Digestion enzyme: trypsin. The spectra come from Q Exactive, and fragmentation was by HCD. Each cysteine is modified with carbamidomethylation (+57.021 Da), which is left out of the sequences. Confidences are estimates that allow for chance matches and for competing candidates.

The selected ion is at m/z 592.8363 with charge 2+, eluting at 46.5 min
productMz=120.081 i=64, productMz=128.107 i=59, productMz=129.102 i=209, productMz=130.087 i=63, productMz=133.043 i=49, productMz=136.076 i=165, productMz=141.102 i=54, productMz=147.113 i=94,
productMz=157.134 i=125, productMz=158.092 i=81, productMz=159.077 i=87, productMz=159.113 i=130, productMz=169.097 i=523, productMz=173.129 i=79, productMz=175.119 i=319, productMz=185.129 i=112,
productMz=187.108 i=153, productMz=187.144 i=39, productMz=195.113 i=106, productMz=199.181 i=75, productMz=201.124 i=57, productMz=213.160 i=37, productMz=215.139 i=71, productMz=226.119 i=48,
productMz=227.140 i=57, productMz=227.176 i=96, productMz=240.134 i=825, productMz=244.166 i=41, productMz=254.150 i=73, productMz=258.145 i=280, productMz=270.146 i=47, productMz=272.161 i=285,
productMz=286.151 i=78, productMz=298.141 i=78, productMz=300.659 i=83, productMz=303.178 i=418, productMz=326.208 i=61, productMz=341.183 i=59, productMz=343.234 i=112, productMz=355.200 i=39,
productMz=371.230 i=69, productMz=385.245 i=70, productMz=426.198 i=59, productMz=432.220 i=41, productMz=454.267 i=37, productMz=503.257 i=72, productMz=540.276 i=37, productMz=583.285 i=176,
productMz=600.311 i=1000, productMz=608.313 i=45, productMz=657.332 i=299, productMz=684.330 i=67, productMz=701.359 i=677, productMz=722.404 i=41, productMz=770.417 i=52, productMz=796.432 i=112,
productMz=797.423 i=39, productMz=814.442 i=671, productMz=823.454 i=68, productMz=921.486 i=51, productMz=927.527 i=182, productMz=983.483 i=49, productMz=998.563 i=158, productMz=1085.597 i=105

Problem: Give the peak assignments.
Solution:
ion	m/z
AL-CO internal	157.134
y1-NH3+	158.092
SA internal	159.077
a2+	159.113
b2-H2O+	169.097
y1+	175.119
AL internal	185.129
b2+	187.108
LT-CO internal	187.144
LL-CO internal	199.181
LT internal	215.139
LL internal	227.176
b3-H2O+	240.134
SAL-H2O internal	254.150
b3+	258.145
TPA internal	270.146
SAL internal	272.161
y2-NH3+	286.151
PAE internal	298.141
y5++	300.659
y2+	303.178
a4+	343.234
b4+	371.230
SALL internal	385.245
PAEQ internal	426.198
y3+	432.220
y4+	503.257
y5-NH3+	583.285
y5+	600.311
y6-NH3+	684.330
y6+	701.359
y7-H2O+	796.432
y7-NH3+	797.423
y7+	814.442
y8+	927.527
y9+	998.563
y10+	1085.597

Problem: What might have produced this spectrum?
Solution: VSALLTPAEQR (0.99)

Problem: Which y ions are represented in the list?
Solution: y1, y2, y3, y4, y5, y6, y7, y8, y9 and y10.

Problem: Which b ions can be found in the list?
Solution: b2, b3 and b4.

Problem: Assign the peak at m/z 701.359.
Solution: The annotation at m/z 701.359 is y6+, which stands for the last 6 residues (TPAEQR), charge 1+.

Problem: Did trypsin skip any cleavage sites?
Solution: None present.